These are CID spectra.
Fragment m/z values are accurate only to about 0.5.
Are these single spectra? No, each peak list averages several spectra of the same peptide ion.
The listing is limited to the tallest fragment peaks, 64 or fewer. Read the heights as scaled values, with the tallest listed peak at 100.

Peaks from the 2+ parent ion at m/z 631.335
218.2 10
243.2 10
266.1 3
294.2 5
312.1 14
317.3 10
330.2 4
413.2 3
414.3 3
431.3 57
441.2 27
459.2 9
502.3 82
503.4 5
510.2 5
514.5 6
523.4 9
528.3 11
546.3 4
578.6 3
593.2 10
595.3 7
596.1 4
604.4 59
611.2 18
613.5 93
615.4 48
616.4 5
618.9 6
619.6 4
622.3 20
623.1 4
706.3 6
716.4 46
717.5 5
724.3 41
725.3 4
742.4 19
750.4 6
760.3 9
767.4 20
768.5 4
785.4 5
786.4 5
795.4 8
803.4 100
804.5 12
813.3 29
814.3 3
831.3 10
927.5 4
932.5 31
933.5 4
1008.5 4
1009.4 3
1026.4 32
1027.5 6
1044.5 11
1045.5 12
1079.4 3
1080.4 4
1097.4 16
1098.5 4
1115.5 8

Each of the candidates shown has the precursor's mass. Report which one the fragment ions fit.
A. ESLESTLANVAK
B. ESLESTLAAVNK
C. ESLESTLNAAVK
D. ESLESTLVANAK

ESLESTLANVAK, labeled A. How many b and y ions does each candidate match? 17 for A, 14 for B, 13 for C and 14 for D.

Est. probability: 99%
Assignments: 218.2 = y2, 312.1 = b3-H2O, 317.3 = y3, 330.2 = b3, 413.2 = y4-H2O, 431.3 = y4, 441.2 = b4-H2O, 459.2 = b4, 502.3 = y5, 503.4 = y5 isotope, 523.4 = y10^2, 528.3 = b5-H2O, 546.3 = b5, 615.4 = y6, 616.4 = y6 isotope, 622.3 = precursor-H2O^2, 716.4 = y7, 717.5 = y7 isotope, 742.4 = b7-H2O, 760.3 = b7, 785.4 = y8-H2O, 803.4 = y8, 804.5 = y8 isotope, 813.3 = b8-H2O, 814.3 = b8-H2O isotope, 831.3 = b8, 927.5 = b9-H2O, 932.5 = y9, 933.5 = y9 isotope, 1026.4 = b10-H2O, 1044.5 = b10, 1045.5 = y10, 1115.5 = b11